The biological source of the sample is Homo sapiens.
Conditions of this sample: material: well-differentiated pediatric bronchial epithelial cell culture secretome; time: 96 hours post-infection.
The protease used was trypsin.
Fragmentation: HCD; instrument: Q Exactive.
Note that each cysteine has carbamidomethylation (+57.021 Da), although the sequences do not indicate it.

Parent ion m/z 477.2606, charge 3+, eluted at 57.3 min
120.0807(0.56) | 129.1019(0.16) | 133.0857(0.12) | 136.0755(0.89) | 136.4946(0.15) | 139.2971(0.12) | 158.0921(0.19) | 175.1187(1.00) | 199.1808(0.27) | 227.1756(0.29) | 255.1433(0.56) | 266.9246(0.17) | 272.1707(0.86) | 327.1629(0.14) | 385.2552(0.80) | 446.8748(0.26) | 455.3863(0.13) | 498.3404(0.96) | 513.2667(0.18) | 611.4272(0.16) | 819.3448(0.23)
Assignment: VPSEGAYDIILPR
Confidence in the match: fairly confident
Other possibilities: -
Mods: none; Chemical formula: C65H104N16O20; Theoretical neutral mass: 1428.7613 Da; Error: -0.9 ppm; Cleavages seen: 5 of 12; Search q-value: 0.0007; Protein: G-protein coupled receptor family C group 5 member C (GPRC5C, Q9NQ84); Organism: Homo sapiens
Annotated peaks:
175.1187 y1
498.3404 y4
136.0755 imm Y
272.1707 y2
385.2552 y3
255.1433 y2-NH3
227.1756 int II
199.1808 int II-CO
819.3448 b8
158.0921 y1-NH3
611.4272 y5